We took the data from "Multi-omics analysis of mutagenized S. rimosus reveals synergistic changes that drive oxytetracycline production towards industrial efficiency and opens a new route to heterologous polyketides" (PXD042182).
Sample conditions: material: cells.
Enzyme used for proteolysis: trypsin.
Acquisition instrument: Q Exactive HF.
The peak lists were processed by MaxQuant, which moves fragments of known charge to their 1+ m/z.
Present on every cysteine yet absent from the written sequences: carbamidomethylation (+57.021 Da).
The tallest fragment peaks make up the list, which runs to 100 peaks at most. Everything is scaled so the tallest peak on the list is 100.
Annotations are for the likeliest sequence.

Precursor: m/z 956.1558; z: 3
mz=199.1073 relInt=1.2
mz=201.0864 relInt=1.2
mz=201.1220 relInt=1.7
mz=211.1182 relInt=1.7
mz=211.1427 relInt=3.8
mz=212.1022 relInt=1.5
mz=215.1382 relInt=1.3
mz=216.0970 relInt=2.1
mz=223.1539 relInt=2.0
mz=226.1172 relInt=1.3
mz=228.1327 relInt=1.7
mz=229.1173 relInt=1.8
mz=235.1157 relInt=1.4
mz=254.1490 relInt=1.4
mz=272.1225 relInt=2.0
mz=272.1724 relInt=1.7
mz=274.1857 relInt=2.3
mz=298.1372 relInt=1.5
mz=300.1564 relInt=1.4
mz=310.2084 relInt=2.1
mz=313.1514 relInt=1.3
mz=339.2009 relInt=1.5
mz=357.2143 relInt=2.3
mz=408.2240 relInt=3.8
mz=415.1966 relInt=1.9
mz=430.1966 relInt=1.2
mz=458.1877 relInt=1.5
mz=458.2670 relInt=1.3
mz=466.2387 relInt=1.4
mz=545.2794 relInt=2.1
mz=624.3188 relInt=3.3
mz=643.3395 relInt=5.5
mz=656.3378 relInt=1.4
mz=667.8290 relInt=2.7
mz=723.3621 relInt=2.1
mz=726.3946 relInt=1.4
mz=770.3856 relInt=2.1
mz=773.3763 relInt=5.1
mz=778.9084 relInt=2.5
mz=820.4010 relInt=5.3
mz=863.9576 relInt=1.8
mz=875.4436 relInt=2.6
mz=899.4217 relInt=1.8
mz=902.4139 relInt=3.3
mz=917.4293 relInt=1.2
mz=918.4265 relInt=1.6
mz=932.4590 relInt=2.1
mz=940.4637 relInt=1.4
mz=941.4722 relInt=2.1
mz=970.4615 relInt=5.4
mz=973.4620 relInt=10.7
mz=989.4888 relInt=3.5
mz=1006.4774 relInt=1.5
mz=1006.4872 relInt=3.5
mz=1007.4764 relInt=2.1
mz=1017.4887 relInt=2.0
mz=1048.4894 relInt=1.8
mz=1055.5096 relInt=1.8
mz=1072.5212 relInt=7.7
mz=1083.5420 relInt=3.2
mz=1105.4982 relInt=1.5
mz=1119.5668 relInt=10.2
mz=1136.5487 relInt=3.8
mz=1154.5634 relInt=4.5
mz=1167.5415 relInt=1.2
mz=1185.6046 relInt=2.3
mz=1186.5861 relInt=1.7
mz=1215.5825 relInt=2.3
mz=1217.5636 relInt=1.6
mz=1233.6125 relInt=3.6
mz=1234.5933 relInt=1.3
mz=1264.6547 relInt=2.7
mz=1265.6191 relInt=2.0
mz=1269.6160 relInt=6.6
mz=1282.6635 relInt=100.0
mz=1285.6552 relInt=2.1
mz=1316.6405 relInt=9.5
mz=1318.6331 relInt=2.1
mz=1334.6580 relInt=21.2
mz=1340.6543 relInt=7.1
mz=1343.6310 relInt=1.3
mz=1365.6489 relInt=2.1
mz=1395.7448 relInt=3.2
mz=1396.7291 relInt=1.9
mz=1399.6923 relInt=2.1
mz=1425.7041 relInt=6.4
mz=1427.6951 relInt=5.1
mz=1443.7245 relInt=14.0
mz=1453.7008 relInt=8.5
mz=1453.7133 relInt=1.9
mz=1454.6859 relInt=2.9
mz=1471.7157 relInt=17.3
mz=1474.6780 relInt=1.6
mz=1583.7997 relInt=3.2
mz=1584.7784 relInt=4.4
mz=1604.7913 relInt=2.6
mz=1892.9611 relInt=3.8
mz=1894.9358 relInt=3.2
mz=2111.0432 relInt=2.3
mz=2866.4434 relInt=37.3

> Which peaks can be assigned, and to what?
y4 (408.2240); y5 (545.2794); y7 (773.3763); y8 (902.4139); y9 (973.4620); y10 (1072.5212); y11 (1185.6046); y12 (1282.6635); y13 (1395.7448); b3 (357.2143); b7 (820.4010); b8 (1006.4774); b9 (1119.5668); b10 (1233.6125); b11 (1334.6580); b11++ (667.8290); b12 (1471.7157); b13 (1584.7784); y10-NH3 (1055.5096); y12-H2O (1264.6547); y12-NH3 (1265.6191); b3-H2O (339.2009); b10-H2O (1215.5825); b11-H2O (1316.6405); b12-H2O (1453.7008); b12-NH3 (1454.6859); a12 (1443.7245); prec (2866.4434); AE internal (201.0864); LD-CO internal (201.1220); IP internal (211.1427); NT internal (216.0970); IN internal (228.1327); LD internal (229.1173); VAE internal (300.1564); INTH internal (466.2387)

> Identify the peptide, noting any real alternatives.
KLDFGCVWINTHIPLVAEMPHGGFK, 0.99

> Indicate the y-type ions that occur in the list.
y4, y5, y7, y8, y9, y10, y11, y12 and y13.

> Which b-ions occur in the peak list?
b3, b7, b8, b9, b10, b11, b12 and b13.